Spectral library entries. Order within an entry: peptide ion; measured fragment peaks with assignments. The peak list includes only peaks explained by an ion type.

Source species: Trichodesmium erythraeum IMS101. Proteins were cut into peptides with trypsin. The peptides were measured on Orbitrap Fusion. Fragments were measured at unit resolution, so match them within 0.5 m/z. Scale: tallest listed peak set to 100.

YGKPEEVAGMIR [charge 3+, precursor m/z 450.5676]
* 136.06 ... 43 "Imm-Y"
* 175.09 ... 23 "y1"
* 270.06 ... 17 "y2-H2O"
* 271.11 ... 23 "y2-NH3"
* 288.20 ... 12 "y2"
* 419.21 ... 14 "y3"
* 476.21 ... 86 "y4"
* 477.21 ... 20 "y4 iso1"
* 547.23 ... 100 "y5"
* 548.27 ... 37 "y5 iso1"
* 646.31 ... 16 "y6"
* 686.27 ... 20 "b6-H2O"
* 704.23 ... 36 "b6"
* 705.24 ... 16 "b6 iso1"
* 775.31 ... 17 "y7"
* 776.36 ... 8 "y7 iso1"
* 904.32 ... 8 "y8"
* 1001.37 ... 16 "y9"
* 1002.46 ... 8 "y9 iso1"
Estimated confidence: 99%

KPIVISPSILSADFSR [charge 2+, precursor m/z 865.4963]
* 226.07 ... 10 "b2"
* 321.19 ... 24 "b3-H2O"
* 339.18 ... 23 "b3"
* 409.12 ... 34 "y3"
* 438.17 ... 41 "b4"
* 439.18 ... 10 "b4 iso1"
* 523.32 ... 10 "a5"
* 551.31 ... 21 "b5"
* 638.32 ... 12 "b6"
* 856.34 ... 9 "prec-H2O++"
* 995.37 ... 9 "y9"
* 1092.41 ... 73 "y10"
* 1093.45 ... 38 "y10 iso1"
* 1179.55 ... 100 "y11"
* 1180.48 ... 48 "y11 iso1"
* 1292.53 ... 68 "y12"
* 1293.56 ... 31 "y12 iso1"
* 1391.76 ... 36 "y13"
* 1392.67 ... 24 "y13 iso1"
* 1504.78 ... 10 "y14"
* 1601.73 ... 9 "y15"
Estimated confidence: 99%

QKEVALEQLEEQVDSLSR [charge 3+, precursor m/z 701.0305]
* 129.12 ... 10 "b2++"
* 175.06 ... 12 "y1"
* 240.11 ... 30 "b2-NH3"
* 243.08 ... 11 "b4++"
* 262.07 ... 11 "y2"
* 369.14 ... 14 "b3-NH3"
* 462.18 ... 77 "y4"
* 463.19 ... 14 "y4 iso1"
* 468.17 ... 11 "b4-NH3"
* 538.23 ... 10 "b5-H2O"
* 539.19 ... 20 "b5-NH3"
* 577.22 ... 100 "y5"
* 578.19 ... 29 "y5 iso1"
* 651.24 ... 17 "b6-H2O"
* 652.27 ... 28 "y11++ or b6-NH3"
* 676.25 ... 57 "y6"
* 677.25 ... 21 "y6 iso1"
* 780.36 ... 17 "b7-H2O"
* 787.28 ... 23 "y7-NH3"
* 798.28 ... 15 "b7"
* 804.32 ... 60 "y7"
* 805.30 ... 20 "y7 iso1"
* 908.40 ... 18 "b8-H2O"
* 909.36 ... 21 "b8-NH3"
* 915.40 ... 16 "y8-H2O"
* 926.40 ... 19 "b8"
* 933.35 ... 86 "y8"
* 934.36 ... 35 "y8 iso1"
* 1044.38 ... 19 "y9-H2O"
* 1062.38 ... 83 "y9"
* 1063.34 ... 43 "y9 iso1"
* 1175.43 ... 29 "y10"
* 1176.49 ... 19 "y10 iso1"
Estimated confidence: 99%